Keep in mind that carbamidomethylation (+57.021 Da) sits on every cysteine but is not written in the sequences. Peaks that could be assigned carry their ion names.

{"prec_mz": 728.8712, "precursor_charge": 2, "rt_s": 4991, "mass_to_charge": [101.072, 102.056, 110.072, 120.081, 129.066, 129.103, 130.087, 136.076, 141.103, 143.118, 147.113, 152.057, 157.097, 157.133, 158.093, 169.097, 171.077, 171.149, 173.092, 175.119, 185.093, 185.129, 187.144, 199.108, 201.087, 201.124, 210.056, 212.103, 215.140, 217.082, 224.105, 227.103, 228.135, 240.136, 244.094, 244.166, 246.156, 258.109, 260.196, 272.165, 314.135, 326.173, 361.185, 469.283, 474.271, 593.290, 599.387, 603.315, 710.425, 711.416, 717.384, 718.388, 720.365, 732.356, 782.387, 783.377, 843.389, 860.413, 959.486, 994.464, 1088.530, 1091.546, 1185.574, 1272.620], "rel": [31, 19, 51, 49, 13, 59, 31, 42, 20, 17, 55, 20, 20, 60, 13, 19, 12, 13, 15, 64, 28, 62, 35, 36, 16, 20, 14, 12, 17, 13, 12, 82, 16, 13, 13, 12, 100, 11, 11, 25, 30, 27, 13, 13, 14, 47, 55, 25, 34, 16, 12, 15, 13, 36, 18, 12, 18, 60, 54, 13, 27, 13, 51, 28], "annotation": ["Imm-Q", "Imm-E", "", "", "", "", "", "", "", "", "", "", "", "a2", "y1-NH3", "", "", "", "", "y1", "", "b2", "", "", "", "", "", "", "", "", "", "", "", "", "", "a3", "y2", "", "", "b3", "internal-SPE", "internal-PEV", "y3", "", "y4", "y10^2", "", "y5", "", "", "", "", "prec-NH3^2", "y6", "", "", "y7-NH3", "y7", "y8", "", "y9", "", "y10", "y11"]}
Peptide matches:
#1 ALSPEVQEEIDAR [0.99]
Mods: none | Elemental formula: C61H101N17O24 | Theoretical neutral mass: 1455.7205 Da | Share of listed intensity explained: 46% | Cleavages seen: 11 of 12 | Organism: Caenorhabditis elegans | Cleavage: one end was not made by the enzyme | Residues the ladder does not order: A1-L2

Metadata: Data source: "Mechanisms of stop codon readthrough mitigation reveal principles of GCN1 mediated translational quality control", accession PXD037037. Organisms in this study: Caenorhabditis elegans and Homo sapiens. The sample was digested using trypsin. Fragmentation: HCD; instrument: Q Exactive HF.